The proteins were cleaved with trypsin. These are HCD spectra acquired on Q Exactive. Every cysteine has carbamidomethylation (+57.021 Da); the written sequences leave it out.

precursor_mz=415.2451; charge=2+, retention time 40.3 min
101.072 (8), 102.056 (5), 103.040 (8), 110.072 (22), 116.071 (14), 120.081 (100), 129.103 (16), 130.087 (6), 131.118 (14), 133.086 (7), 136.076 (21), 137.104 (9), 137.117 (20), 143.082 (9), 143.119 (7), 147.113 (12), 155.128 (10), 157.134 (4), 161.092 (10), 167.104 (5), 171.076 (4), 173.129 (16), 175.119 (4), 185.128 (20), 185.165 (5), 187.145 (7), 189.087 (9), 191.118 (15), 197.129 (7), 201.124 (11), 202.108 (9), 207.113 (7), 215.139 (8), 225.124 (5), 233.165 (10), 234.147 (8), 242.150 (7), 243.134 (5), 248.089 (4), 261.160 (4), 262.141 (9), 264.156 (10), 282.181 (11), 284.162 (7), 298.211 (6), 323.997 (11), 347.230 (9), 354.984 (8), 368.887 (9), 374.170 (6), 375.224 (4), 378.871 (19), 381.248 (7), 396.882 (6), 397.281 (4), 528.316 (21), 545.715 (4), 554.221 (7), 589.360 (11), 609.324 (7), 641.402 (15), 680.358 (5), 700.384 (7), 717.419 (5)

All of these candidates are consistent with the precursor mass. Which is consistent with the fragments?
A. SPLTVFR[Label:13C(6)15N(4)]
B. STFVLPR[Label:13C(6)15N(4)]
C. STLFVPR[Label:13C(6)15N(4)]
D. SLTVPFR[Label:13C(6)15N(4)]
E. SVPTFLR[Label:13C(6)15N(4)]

STLFVPR[Label:13C(6)15N(4)], labeled C. Matched b and y ion counts: 1 for A, 4 for B, 6 for C, 3 for D and 3 for E.

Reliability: very high
Assignments:
185.128,y1
282.181,y2
381.248,y3
528.316,y4
641.402,y5
189.087,b2
171.076,b2-H2O
284.162,b3-H2O
161.092,a2
120.081,F immonium